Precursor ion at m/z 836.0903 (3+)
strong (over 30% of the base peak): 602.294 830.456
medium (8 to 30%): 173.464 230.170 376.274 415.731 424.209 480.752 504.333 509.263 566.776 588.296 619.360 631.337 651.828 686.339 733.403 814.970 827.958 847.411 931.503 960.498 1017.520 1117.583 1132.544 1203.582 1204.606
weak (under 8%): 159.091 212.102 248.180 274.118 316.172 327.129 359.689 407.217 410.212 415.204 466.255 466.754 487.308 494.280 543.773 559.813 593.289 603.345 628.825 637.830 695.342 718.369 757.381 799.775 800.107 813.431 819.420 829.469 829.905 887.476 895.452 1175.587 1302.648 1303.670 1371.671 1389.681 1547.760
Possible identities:
1. [+229.1629]-TYHSEIGN[+0.9840]AVSWTPNDQK[+229.1629] | 99%
Modifications: a TMT 6/10/11-plex tag on the N-terminus, deamidation on N8 and a TMT 6/10/11-plex tag on K18
Chemical formula: C105[13C]8H170N26[15N]2O36
Mass error: -2.0 ppm
Share of listed intensity explained: 83%
Cleavages seen: 16 of 17
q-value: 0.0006
From protein: Methyltransferase-like protein (CTHT_0072220, G0SFV0)
Species: Chaetomium thermophilum
Precursor neutral mass: 2505.249 Da
Fragment assignments: immonium W 159.091, internal PN 212.102, intact tag 230.170, internal SW 274.118, b3^2 316.172, internal PND 327.129, b4^2 359.689, y1 376.274, y5-NH3^2 407.217, b5-H2O^2 415.204, y5^2 415.731, b5^2 424.209, y6^2 466.255, y6^2 iso1 466.754, b6^2 480.752, y2-NH3 487.308, b2 494.280, y2 504.333, b7^2 509.263, b8^2 566.776, b9-H2O^2 593.289, b9^2 602.294, a3 603.345, y3 619.360, b3 631.337, b10^2 651.828, b11-H2O^2 686.339, b11^2 695.342, b4 718.369, y4 733.403, y5-NH3 813.431, a5 819.420, b13-H2O^2 829.905, y5 830.456, b5 847.411, y6 931.503, b6 960.498, b7 1017.520, y7 1117.583, b8 1132.544, a9 1175.587, b9 1203.582, y8 1204.606, b10 1302.648, y9 1303.670, b11-H2O 1371.671, b11 1389.681

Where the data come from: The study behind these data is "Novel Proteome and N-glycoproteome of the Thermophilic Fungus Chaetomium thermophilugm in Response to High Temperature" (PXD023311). In terms of species, the sample is from Thermochaetoides thermophila. Experimental condition: strain: CGMCC 3.17990; material: mycelium; medium: CCM medium; time: 3 days growth; temperature: 30, 50 and 55 °C mixed in one TMT set; fraction: 12. Digest: trypsin. Instrument and fragmentation method: Q Exactive Plus, HCD.